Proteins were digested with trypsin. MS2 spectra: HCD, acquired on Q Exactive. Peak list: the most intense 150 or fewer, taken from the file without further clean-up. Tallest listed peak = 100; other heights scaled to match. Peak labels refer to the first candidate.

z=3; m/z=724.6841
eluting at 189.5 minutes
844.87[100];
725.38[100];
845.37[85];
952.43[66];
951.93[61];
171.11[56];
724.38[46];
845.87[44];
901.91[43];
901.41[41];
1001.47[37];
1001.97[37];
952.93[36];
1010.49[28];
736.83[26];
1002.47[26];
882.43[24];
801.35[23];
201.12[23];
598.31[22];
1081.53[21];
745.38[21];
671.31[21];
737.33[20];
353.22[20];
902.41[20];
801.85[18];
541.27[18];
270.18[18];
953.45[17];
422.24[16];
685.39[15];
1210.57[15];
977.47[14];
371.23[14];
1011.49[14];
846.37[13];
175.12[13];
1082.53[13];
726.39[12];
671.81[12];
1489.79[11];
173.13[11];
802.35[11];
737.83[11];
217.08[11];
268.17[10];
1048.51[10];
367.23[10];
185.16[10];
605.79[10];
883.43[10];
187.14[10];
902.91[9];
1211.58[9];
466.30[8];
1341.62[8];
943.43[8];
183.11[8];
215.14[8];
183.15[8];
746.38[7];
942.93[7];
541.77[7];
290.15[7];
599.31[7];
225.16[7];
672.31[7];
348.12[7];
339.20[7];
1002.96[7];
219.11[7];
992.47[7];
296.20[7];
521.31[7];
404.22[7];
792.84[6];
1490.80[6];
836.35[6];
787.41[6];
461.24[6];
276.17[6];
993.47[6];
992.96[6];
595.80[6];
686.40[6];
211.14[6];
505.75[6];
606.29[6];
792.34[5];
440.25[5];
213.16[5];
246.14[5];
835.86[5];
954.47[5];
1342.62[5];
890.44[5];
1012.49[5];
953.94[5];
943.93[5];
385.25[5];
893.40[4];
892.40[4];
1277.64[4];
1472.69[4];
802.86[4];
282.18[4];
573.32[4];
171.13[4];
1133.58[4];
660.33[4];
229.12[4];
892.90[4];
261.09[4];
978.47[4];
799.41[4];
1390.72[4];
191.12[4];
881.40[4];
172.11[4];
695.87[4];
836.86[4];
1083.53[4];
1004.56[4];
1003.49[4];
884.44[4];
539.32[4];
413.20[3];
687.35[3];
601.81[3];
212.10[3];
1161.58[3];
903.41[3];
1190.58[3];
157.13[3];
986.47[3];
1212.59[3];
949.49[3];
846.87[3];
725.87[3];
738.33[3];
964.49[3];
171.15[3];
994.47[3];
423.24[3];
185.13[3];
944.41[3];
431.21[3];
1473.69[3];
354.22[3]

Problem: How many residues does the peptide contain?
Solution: The peptide is 20 residues long.

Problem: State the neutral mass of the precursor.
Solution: M = (m/z − 1.00728) × 3 = 2171.030 Da.

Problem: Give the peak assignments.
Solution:
175.12  y1
276.17  y2
404.22  y3
598.31  y5
745.38  y6
882.43  y7
1010.49  y9
505.75  y9++
1081.53  y10
541.27  y10++
1210.57  y11
605.79  y11++
1341.62  y12
671.31  y12++
736.83  y13++
801.35  y14++
844.87  y15++
901.41  y16++
951.93  y17++
1001.47  y18++
171.11  b2
270.18  b3
371.23  b4
792.34  y14-H2O++
792.84  y14-NH3++
835.86  y15-H2O++
836.35  y15-NH3++
892.40  y16-H2O++
942.93  y17-H2O++
353.22  b4-H2O
466.30  b5-H2O
183.11  internal VT-H2O
201.12  internal VT
215.14  internal TL
217.08  internal SE
261.09  internal EM
348.12  internal SEM
172.11  b2 iso1
354.22  b4-H2O iso1
541.77  y10++ iso1
599.31  y5 iso1
606.29  y11++ iso1
671.81  y12++ iso1
672.31  y12++ iso2
737.33  y13++ iso1
737.83  y13++ iso2
738.33  y13++ iso3
746.38  y6 iso1
801.85  y14++ iso1
802.35  y14++ iso2
802.86  y14++ iso3
836.86  y15-NH3++ iso1
845.37  y15++ iso1
845.87  y15++ iso2
846.37  y15++ iso3
883.43  y7 iso1
884.44  y7 iso2
892.90  y16-H2O++ iso1
893.40  y16-H2O++ iso2
901.91  y16++ iso1
902.41  y16++ iso2
902.91  y16++ iso3
943.43  y17-H2O++ iso1
943.93  y17-H2O++ iso2
952.43  y17++ iso1
952.93  y17++ iso2
1001.97  y18++ iso1
1002.47  y18++ iso2
1002.96  y18++ iso3
1011.49  y9 iso1
1012.49  y9 iso2
1082.53  y10 iso1
1083.53  y10 iso2
1211.58  y11 iso1
1212.59  y11 iso2
1342.62  y12 iso1

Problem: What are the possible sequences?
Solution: AVVTLSEMMEAGAHFGHQTR
Certainty: 0.99